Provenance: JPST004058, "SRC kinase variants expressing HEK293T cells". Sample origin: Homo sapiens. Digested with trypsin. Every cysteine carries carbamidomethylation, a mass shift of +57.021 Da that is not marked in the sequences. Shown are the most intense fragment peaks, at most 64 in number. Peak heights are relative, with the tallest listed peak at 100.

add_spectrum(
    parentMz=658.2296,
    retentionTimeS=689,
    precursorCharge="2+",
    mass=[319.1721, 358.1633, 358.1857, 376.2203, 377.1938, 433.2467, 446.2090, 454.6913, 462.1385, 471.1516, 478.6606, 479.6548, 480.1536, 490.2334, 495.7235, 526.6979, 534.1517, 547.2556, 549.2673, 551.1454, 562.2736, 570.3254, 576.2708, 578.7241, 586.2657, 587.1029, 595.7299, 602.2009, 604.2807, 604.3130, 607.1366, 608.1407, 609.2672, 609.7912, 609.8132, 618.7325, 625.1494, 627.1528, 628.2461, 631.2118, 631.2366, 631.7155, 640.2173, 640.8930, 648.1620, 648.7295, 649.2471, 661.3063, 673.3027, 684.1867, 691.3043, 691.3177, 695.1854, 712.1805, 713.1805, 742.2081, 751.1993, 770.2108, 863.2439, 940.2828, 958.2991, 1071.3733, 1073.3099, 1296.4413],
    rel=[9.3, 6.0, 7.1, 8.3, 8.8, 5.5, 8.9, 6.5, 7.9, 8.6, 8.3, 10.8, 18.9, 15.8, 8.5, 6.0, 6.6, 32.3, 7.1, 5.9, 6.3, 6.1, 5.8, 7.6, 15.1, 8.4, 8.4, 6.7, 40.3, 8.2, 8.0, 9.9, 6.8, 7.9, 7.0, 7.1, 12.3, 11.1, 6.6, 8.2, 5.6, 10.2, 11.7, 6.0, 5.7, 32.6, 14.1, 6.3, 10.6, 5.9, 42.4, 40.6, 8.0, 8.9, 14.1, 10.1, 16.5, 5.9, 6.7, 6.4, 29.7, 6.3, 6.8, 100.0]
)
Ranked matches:
1. RGFEGS[Phospho]CS[Phospho]QK	good
Modifications: phosphorylation on S6 and phosphorylation on S8; Share of listed intensity explained: 10%; Bonds covered: 3 of 9; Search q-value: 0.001; From protein: 17S U2 SnRNP complex component HTATSF1 (HTATSF1, O43719); Position in protein: 474-483; Species: Homo sapiens; Neutral mass: 1314.445 Da; Residues the ladder does not order: R1-E4, C7-K10
Ions assigned:
490.2334: b4
547.2556: b5
602.2009: y4
751.1993: y5-H2O
1071.3733: b9-H3PO4